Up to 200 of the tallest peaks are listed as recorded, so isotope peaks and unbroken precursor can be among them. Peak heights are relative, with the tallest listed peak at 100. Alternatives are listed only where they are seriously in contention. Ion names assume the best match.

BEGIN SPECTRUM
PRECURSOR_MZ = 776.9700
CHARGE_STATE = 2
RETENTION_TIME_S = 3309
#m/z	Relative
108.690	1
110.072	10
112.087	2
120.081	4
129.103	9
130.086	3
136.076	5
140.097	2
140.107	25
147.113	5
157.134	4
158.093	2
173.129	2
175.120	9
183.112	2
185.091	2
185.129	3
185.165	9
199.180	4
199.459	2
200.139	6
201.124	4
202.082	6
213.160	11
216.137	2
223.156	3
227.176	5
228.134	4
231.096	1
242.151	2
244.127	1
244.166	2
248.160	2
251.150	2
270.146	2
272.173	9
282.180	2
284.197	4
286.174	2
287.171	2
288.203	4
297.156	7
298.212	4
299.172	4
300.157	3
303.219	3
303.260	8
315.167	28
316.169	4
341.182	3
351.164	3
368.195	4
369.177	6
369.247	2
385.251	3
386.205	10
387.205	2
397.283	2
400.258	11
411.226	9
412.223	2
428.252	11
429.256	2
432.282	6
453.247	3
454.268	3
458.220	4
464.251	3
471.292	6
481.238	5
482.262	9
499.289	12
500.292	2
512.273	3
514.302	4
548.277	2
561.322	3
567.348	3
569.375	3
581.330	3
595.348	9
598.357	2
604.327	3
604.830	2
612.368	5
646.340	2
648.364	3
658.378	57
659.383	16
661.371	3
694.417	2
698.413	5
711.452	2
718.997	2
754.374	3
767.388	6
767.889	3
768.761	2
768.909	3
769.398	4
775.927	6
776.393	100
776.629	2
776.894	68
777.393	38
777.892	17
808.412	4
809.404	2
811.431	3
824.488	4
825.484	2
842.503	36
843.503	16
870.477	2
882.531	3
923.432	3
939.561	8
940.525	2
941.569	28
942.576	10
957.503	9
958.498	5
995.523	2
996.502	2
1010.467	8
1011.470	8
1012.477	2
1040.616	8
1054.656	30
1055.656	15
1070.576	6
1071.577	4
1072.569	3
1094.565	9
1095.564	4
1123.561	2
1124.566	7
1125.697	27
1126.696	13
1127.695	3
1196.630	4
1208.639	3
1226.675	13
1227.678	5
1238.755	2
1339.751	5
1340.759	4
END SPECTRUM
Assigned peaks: 658.378 = y5, 842.503 = y6, 1054.656 = y8, 315.167 = b3, 941.569 = y7, 1125.697 = y9, 843.503 = y6 isotope, 659.383 = y5 isotope, 1055.656 = y8 isotope, 1126.696 = y9 isotope, 499.289 = b5, 213.160 = internal LV, 400.258 = a4, 428.252 = b4, 942.576 = y7 isotope, 386.205 = internal SNLA, 185.165 = internal LV-CO, 482.262 = b5-NH3, 595.348 = b6-NH3, 411.226 = b4-NH3, 129.103 = y1-H2O, 297.156 = b3-H2O, 202.082 = internal SN, 432.282 = y3, 200.139 = internal NL-CO, 471.292 = y7 2+, 612.368 = b6, 147.113 = y1, 228.134 = internal NL, 284.197 = internal VK(+56.03), 299.172 = internal NLA, 201.124 = b2, 157.134 = internal LA-CO, 824.488 = y6-H2O, 316.169 = b3 isotope, 298.212 = internal LAL, 185.129 = internal LA, 130.086 = y1-NH3, 561.322 = y4, 512.273 = internal PEK(+56.03)T, 1127.695 = y9 2nd isotope, 1238.755 = y10, 173.129 = a2, 711.452 = b7, 183.112 = b2-H2O, 500.292 = b5 isotope, 694.417 = b7-NH3, 287.171 = a3, 387.205 = internal SNLA isotope, 429.256 = b4 isotope, 286.174 = internal K(+56.03)T, 248.160 = y2, 397.283 = internal LVK(+56.03), 825.484 = y6-H2O isotope, 282.180 = internal K(+56.03)P
Peptide call: LSNLALVK(+56.03)PEK(+56.03)TK
How sure: 0.90
Close rivals: none
Formula: C71H125N17O21
Calculated mass: 1551.9236 Da
Precursor mass error: +1.2 ppm
Source protein: Programmed cell death protein 5 (PDCD5, O14737)
Protein positions: 56-68
Order not shown by the fragments: L1-S2

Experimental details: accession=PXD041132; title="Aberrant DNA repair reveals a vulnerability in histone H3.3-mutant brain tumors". Sample origin: Homo sapiens. The sample: strain: U2OS; material: cells (histone gel bands from total extract). The enzyme used for digestion was trypsin. Instrument used: Q Exactive HF. Fragmentation used: HCD.